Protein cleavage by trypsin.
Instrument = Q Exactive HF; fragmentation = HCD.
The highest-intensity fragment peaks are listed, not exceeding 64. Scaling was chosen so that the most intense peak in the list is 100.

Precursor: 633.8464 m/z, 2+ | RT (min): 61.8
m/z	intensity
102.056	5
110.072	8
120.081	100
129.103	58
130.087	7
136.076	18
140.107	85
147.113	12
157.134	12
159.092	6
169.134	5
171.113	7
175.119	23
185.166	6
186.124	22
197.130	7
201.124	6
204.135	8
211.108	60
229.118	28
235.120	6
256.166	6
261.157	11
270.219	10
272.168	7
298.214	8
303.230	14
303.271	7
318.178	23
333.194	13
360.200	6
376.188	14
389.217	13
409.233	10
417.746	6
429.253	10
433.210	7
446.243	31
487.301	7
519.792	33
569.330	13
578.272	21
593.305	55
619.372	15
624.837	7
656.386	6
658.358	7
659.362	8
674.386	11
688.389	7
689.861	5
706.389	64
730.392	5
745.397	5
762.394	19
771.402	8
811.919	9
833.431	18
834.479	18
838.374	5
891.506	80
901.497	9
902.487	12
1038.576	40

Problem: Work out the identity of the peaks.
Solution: {"y1": 147.113, "y2": 204.135, "y3": 261.157, "y4": 318.178, "y5": 389.217, "y7": 593.305, "y8": 706.389, "y9": 834.479, "y9++": 417.746, "y10": 891.506, "y11": 1038.576, "y11++": 519.792, "y12++": 569.330, "b2": 229.118, "b3": 376.188, "b4": 433.210, "b6": 674.386, "y1-H2O": 129.103, "y1-NH3": 130.087, "y2-H2O": 186.124, "y9-NH3++": 409.233, "b2-H2O": 211.108, "b6-H2O": 656.386, "a1": 102.056, "a2": 201.124, "precursor-H2O++": 624.837, "int(FGK)": 333.194, "Imm-F": 120.081}

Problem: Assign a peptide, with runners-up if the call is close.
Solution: [+42.0106]-SVFGKLFGAGGGK - confident, 99%

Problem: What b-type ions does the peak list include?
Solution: b2, b3, b4 and b6.

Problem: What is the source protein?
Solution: Charged multivesicular body protein 4b (CHMP4B, Q9H444), residues 2 to 14.

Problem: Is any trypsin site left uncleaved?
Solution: 1: after K5.

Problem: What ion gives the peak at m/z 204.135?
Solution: The peak at m/z 204.135 is the ion y2, which here means the last 2 residues (GK), charge 1+.